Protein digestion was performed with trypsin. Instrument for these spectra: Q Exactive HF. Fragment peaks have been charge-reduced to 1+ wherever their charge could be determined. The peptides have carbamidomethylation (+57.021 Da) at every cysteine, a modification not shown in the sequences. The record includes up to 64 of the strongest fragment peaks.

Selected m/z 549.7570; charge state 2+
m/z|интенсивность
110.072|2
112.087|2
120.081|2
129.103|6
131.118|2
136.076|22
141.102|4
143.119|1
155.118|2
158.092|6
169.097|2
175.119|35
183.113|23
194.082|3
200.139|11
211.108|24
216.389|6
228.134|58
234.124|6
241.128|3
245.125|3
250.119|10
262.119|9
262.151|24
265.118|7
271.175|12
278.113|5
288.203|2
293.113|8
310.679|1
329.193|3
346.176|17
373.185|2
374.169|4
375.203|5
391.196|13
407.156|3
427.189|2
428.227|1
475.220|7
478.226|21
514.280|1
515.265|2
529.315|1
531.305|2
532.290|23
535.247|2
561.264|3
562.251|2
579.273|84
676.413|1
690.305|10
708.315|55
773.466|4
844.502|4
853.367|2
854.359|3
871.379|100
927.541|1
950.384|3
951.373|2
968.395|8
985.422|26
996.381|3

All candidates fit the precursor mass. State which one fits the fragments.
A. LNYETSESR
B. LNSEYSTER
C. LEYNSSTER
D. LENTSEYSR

A fits best.

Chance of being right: 99%
Peak annotations:
R-NH3 immonium 112.087
Y immonium 136.076
y1-NH3 158.092
y1 175.119
a2 200.139
b2-NH3 211.108
b2 228.134
y2-NH3 245.125
internal NY-CO 250.119
y2 262.151
internal YE-CO 265.118
internal NY 278.113
internal YE 293.113
b3-H2O 373.185
b3-NH3 374.169
b3 391.196
internal NYE 407.156
y7-H2O++ 427.189
y4 478.226
y5-H2O 561.264
y5-NH3 562.251
y5 579.273
b6-H2O 690.305
b6 708.315
y7-H2O 853.367
y7-NH3 854.359
y7 871.379
y8-NH3 968.395
y8 985.422